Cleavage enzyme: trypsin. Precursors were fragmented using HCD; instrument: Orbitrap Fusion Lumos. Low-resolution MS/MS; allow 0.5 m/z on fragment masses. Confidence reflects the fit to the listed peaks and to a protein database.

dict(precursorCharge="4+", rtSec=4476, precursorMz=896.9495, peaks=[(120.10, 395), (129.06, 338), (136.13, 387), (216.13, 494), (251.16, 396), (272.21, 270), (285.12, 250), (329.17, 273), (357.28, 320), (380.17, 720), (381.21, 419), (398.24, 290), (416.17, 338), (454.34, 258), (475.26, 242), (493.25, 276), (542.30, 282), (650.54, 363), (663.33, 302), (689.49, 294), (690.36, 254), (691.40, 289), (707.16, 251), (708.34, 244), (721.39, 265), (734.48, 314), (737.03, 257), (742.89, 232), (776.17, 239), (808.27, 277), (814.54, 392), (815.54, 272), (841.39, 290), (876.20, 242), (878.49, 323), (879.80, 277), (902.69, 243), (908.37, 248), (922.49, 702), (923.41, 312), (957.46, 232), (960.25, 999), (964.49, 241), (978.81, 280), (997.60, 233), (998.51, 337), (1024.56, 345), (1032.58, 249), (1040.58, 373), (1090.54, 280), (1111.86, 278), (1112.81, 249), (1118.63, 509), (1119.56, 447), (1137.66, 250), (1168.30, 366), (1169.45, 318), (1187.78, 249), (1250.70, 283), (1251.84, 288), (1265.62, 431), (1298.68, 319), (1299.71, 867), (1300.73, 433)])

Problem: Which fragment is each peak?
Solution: y3 +PLK at 357.28, y5 +GK at 542.30, y7 +HE at 808.27, y9 +ES at 1024.56, y10 +I at 1137.66, y17++ at 978.81, y19++ +HE at 1111.86, y22+++ +SVL at 841.39, y23+++ +D at 879.80, y25+++ +GA at 922.49, y26+++ +I at 960.25, y27+++ +I at 997.60, y29+++ +DY at 1090.54, b2 +TN at 216.13, b8 at 878.49, y1-H2O at 129.06, b6-NH3 at 691.40, y20++ or b21++ at 1168.30, y11 or b12 at 1250.70, imm. F at 120.10, imm. Y at 136.13

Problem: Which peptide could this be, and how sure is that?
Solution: TNTDYIIGADSVLHESDDLFQLIESHEGKPLK - 99%

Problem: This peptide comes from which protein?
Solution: PDZ GRASP-type domain-containing protein (A0A913WS08), residues 131 to 162.

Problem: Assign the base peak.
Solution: At m/z 960.25 the ion is y26+++, which denotes the last 26 residues (IGADSVLHESDDLFQLIESHEGKPLK), charge 3+.